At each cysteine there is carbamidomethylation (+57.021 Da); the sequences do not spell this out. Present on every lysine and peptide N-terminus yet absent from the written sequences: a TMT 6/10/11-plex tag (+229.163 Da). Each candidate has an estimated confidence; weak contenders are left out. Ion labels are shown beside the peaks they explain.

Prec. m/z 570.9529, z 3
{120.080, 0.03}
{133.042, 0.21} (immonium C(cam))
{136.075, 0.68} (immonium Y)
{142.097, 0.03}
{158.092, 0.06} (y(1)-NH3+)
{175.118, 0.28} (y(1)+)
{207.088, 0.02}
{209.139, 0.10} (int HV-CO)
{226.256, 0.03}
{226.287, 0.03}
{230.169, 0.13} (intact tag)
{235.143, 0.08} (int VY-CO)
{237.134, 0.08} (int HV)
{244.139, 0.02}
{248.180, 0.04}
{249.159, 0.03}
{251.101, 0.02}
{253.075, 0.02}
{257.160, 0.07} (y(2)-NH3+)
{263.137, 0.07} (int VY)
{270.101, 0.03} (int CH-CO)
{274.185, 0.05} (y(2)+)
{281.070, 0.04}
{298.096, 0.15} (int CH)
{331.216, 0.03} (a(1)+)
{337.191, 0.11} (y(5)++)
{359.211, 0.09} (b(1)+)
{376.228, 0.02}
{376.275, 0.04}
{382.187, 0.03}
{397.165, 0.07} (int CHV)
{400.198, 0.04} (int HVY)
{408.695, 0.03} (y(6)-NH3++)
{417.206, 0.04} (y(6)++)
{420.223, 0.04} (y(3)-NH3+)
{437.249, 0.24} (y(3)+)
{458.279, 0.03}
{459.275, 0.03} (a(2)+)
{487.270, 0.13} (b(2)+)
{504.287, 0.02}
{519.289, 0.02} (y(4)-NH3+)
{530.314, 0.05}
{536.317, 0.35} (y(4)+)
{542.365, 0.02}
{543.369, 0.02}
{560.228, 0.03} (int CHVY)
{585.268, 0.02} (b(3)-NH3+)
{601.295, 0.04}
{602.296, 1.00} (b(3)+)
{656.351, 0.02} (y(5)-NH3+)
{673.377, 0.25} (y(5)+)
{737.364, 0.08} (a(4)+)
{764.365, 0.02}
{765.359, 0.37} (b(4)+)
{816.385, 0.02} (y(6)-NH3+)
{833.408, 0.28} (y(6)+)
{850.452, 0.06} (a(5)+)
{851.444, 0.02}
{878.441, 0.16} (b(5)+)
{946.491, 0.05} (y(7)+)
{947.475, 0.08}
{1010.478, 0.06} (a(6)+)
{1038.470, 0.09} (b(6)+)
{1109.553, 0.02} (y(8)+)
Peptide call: EQDYLCHVYVR (high)
Modifications: only the fixed ones
Error: -1.7 ppm
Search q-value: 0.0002
From protein: Synaptobrevin homolog YKT6 (YKT6, O15498)
Position in protein: 61-71
Neutral mass: 1709.837 Da
Residues the ladder does not order: none

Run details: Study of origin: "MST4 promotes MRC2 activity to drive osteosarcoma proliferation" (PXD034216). The sample comes from Homo sapiens. Conditions of this sample: strain: SaOS-2; material: osteosarcoma cells; tmt mix: MST4 overexpression and empty vector control, three replicates each. The peptides result from digestion with trypsin. Fragmentation: HCD; instrument: Orbitrap Fusion.